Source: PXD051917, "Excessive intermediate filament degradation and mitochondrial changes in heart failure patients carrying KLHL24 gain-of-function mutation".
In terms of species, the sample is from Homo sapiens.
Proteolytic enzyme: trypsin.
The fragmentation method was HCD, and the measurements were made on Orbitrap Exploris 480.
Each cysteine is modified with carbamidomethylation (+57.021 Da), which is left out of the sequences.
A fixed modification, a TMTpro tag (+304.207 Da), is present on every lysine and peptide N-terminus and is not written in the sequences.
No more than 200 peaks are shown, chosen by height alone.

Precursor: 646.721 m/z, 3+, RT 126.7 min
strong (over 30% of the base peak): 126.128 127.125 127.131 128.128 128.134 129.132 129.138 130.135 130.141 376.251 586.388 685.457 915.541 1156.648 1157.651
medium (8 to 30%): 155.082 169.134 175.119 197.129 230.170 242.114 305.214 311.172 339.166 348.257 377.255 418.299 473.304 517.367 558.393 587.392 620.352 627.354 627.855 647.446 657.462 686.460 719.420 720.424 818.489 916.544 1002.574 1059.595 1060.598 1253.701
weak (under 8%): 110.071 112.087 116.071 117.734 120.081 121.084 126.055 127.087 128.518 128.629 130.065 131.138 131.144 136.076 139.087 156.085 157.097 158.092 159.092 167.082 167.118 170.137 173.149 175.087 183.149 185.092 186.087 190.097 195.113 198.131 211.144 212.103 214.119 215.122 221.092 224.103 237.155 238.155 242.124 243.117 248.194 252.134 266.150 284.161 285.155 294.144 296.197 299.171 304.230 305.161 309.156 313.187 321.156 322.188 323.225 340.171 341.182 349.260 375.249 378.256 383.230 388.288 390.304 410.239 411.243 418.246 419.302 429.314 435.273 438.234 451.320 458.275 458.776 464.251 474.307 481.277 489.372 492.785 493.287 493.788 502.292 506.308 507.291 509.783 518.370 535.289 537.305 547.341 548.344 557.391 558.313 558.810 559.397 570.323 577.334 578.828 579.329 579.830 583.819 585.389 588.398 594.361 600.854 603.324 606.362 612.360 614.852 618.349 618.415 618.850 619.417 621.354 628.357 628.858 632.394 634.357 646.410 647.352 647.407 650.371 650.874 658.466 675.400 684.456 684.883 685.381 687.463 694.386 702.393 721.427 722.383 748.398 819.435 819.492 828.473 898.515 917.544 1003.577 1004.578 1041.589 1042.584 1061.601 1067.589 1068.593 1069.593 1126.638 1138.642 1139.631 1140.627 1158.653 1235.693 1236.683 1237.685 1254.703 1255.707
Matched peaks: 175.12 -> y(1) | 322.19 -> y(2) | 435.27 -> y(3) | 506.31 -> y(4) | 620.35 -> y(5) | 719.42 -> y(6) | 818.49 -> y(7) | 915.54 -> y(8) | 458.28 -> y(8)²⁺ | 1002.57 -> y(9) | 1059.60 -> y(10) | 1156.65 -> y(11) | 578.83 -> y(11)²⁺ | 1253.70 -> y(12) | 627.35 -> y(12)²⁺ | 376.25 -> b(1) | 473.30 -> b(2) | 586.39 -> b(3) | 685.46 -> b(4) | 158.09 -> y(1)-NH3 | 305.16 -> y(2)-NH3 | 418.25 -> y(3)-NH3 | 603.32 -> y(5)-NH3 | 702.39 -> y(6)-NH3 | 898.52 -> y(8)-NH3 | 492.79 -> y(9)-H2O²⁺ | 1041.59 -> y(10)-H2O | 1138.64 -> y(11)-H2O | 1139.63 -> y(11)-NH3 | 1235.69 -> y(12)-H2O | 1236.68 -> y(12)-NH3 | 618.35 -> y(12)-H2O²⁺ | 348.26 -> a(1) | 558.39 -> a(3) | 657.46 -> a(4) | 127.09 -> int PG-CO | 155.08 -> int PG | 157.10 -> int SP-CO | 167.08 -> int SP-H2O | 167.12 -> int PP-CO | 169.13 -> int VP-CO | 183.15 -> int PL-CO | 185.09 -> int SP | 186.09 -> int NA | 195.11 -> int PP | 197.13 -> int VP | 211.14 -> int PL | 214.12 -> int VN | 224.10 -> int PGS-H2O | 242.11 -> int PGS | 252.13 -> int PPG | 266.15 -> int SPV-H2O | 284.16 -> int SPV | 285.16 -> int VNA | 296.20 -> int PVV | 299.17 -> int NAL | 313.19 -> int VVN | 339.17 -> int PPGS | 341.18 -> int GSPV | 383.23 -> int SPVV | 410.24 -> int PVVN | 438.23 -> int PGSPV | 481.28 -> int PVVNA | 535.29 -> int PPGSPV | 537.31 -> int PGSPVV | 594.36 -> int PVVNAL | 112.09 -> imm(R-NH3) | 120.08 -> imm(F) | 305.21 -> cleaved tag | 126.13 -> reporter | 127.13 -> reporter | 127.13 -> reporter | 128.13 -> reporter | 128.13 -> reporter | 129.13 -> reporter | 129.14 -> reporter | 130.14 -> reporter | 130.14 -> reporter | 131.14 -> reporter | 131.14 -> reporter | 121.08 -> imm(F) 13C | 156.09 -> int PG 13C | 170.14 -> int VP-CO 13C | 198.13 -> int VP 13C | 215.12 -> int VN 13C | 243.12 -> int PGS 13C | 340.17 -> int PPGS 13C | 349.26 -> a(1) 13C | 377.26 -> b(1) 13C | 378.26 -> b(1) 13C2 | 411.24 -> int PVVN 13C | 458.78 -> y(8)²⁺ 13C | 474.31 -> b(2) 13C | 493.29 -> y(9)-H2O²⁺ 13C | 493.79 -> y(9)-H2O²⁺ 13C2 | 559.40 -> a(3) 13C | 579.33 -> y(11)²⁺ 13C | 579.83 -> y(11)²⁺ 13C2 | 587.39 -> b(3) 13C | 588.40 -> b(3) 13C2 | 618.85 -> y(12)-H2O²⁺ 13C | 621.35 -> y(5) 13C | 627.86 -> y(12)²⁺ 13C | 628.36 -> y(12)²⁺ 13C2 | 628.86 -> y(12)²⁺ 13C3 | 658.47 -> a(4) 13C | 686.46 -> b(4) 13C | 687.46 -> b(4) 13C2 | 720.42 -> y(6) 13C | 721.43 -> y(6) 13C2 | 819.49 -> y(7) 13C | 916.54 -> y(8) 13C | 917.54 -> y(8) 13C2 | 1003.58 -> y(9) 13C | 1004.58 -> y(9) 13C2 | 1042.58 -> y(10)-H2O 13C | 1060.60 -> y(10) 13C | 1061.60 -> y(10) 13C2 | 1140.63 -> y(11)-NH3 13C | 1157.65 -> y(11) 13C | 1158.65 -> y(11) 13C2 | 1237.69 -> y(12)-NH3 13C | 1254.70 -> y(12) 13C | 1255.71 -> y(12) 13C2
Ranked matches:
1. APLVPPGSPVVNALFR (confidence 0.99)
Modifications: only the fixed ones; Theoretical neutral mass: 1937.1423 Da; Intensity explained: 87%; Bond coverage: 15 of 15; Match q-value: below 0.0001; From protein: Inositol-3-phosphate synthase 1 (ISYNA1, Q9NPH2); Protein positions: 466-481; Protein's organism: Homo sapiens; Observed mass: 1937.141 Da